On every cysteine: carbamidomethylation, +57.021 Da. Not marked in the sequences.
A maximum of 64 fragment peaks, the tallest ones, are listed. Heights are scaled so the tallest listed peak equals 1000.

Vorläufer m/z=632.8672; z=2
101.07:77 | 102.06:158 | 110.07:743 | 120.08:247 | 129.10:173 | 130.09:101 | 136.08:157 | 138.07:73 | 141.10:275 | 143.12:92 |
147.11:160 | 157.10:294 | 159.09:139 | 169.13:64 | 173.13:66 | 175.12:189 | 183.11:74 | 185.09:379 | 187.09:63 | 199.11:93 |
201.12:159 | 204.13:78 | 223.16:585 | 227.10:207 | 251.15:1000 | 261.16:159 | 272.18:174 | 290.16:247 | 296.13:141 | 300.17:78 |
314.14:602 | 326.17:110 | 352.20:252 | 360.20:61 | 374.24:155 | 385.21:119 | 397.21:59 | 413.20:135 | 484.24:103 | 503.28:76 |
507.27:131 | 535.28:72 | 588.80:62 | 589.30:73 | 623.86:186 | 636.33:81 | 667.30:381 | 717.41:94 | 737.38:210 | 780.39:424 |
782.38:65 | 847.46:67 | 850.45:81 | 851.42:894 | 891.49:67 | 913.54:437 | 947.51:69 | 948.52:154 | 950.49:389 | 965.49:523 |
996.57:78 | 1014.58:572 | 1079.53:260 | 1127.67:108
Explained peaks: 147.11 (y1 +K) | 204.13 (y2 +G) | 261.16 (y3 +G) | 374.24 (y4 +L) | 503.28 (y5 +E) | 717.41 (y7 +TL) | 913.54 (y9 +PV) | 1014.58 (y10 +T) | 1127.67 (y11 +L) | 251.15 (b2 +HL) | 352.20 (b3 +T) | 891.49 (b8) | 129.10 (y1-H2O) | 130.09 (y1-NH3) | 996.57 (y10-H2O) | 223.16 (a2) | 623.86 (p-H2O++) | 102.06 (imm. E) | 110.07 (imm. H)
Putative peptide: HLTPVTLELGGK
Confidence in the match: very strong
Other contenders: none
PTMs: none; Elemental formula: C57H97N15O17; Theoretical neutral mass: 1263.7187 Da; Intensity explained: 38%; Neutral mass: 1263.720 Da; Order taken from the database: P4-V5, T6-L7
Further peaks fit a co-eluting peptide: SPEVALCFANR, charge 2, m/z 632.31; its peaks: 175.12 (y1) | 185.09 (b2) | 314.14 (b3) | 360.20 (y3) | 413.20 (b4) | 484.24 (b5) | 507.27 (y4) | 667.30 (y5) | 780.39 (y6) | 851.42 (y7) | 950.49 (y8) | 1079.53 (y9)

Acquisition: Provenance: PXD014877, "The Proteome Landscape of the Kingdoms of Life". Conditions of this sample: organism: Gallus gallus; fraction: high-pH fraction 7. The protein sample was treated with trypsin for digestion. The instrument in this experiment was Q Exactive; ions were fragmented by HCD.